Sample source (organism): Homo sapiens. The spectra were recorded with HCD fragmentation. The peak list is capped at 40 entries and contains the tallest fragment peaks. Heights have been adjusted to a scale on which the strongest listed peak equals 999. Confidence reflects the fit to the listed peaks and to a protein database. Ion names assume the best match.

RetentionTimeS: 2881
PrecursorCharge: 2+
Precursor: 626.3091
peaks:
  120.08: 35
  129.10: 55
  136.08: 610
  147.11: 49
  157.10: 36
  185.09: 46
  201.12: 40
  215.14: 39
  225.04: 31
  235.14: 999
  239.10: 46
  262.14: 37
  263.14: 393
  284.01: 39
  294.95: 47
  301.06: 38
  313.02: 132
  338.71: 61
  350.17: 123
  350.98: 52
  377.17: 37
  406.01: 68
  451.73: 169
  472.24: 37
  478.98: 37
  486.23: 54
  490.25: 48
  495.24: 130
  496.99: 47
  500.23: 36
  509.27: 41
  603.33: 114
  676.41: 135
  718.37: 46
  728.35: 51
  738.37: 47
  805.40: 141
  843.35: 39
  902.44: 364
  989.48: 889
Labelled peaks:
* 235.14 = a2
* 989.48 = y9
* 136.08 = imm. Y
* 263.14 = b2
* 902.44 = y8
* 451.73 = y8^2
* 805.40 = y7
* 495.24 = y9^2
* 350.17 = b3
* 603.33 = y5
* 129.10 = y1-18
* 486.23 = y9-18^2
* 147.11 = y1
* 490.25 = y4
* 185.09 = SP internal
* 718.37 = y6
* 472.24 = y4-18
* 377.17 = y3
* 262.14 = y2
* 157.10 = SP-28 internal
Potential peptides:
1. YVSPSDLLDDK | secure
Mods: none
Monoisotopic mass: 1250.6030 Da
Precursor mass error: +0.5 ppm
Explained intensity: 80%
Bond coverage: 9 of 10
Protein: Mediator of RNA polymerase II transcription subunit 1 (MED1, Q15648)
Species: Homo sapiens
Measured neutral mass: 1250.604 Da
Residues whose order the peaks leave open: Y1-V2